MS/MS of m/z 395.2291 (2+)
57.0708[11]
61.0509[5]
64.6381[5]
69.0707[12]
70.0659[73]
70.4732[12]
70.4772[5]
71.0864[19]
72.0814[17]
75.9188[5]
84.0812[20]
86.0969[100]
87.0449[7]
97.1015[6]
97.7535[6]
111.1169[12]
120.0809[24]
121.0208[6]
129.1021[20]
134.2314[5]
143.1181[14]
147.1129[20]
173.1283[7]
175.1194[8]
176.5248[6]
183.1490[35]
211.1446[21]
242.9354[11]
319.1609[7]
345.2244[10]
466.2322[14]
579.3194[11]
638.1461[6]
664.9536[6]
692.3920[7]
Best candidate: PIIFGDK
Est. probability: 0.98
Lower-ranked matches: -
Mods: none; Chemical formula: C38H60N8O10; Calculated monoisotopic mass: 788.4432 Da; Share of listed intensity explained: 63%; Backbone bonds with an ion: 5 of 6; Source protein: Hypothetical lipoprotein (Fjoh_0405, A5FMX3); Location: 80-86; Cleavage: one end was not made by the enzyme
Interpreted peaks: immonium P (70.07); immonium K-17 (84.08); immonium L/I (86.10); immonium F (120.08); y1-18 (129.10); y1 (147.11); a2 (183.15); b2 (211.14); y3 (319.16); y4 (466.23); y5 (579.32); y6 (692.39)

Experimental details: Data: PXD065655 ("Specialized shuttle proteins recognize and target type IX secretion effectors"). The sample material stems from Flavobacterium johnsoniae. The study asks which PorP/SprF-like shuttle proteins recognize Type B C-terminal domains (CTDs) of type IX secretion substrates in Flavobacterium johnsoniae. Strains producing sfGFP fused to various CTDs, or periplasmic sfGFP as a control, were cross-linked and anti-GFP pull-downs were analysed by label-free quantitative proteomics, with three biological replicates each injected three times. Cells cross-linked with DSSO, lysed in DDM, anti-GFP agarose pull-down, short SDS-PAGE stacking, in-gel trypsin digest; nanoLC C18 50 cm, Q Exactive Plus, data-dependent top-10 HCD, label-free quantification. Recorded for this sample: strain: CJ1827 (streptomycin-resistant derivative of ATCC 17061); material: cell lysate; medium: Casitone Yeast Extract (CYE); extract: anti-GFP co-immunoprecipitation after DSSO cross-linking. The protease used was trypsin. MS used: Q Exactive Plus. Charge deconvolution was applied to those fragments whose charge was readable.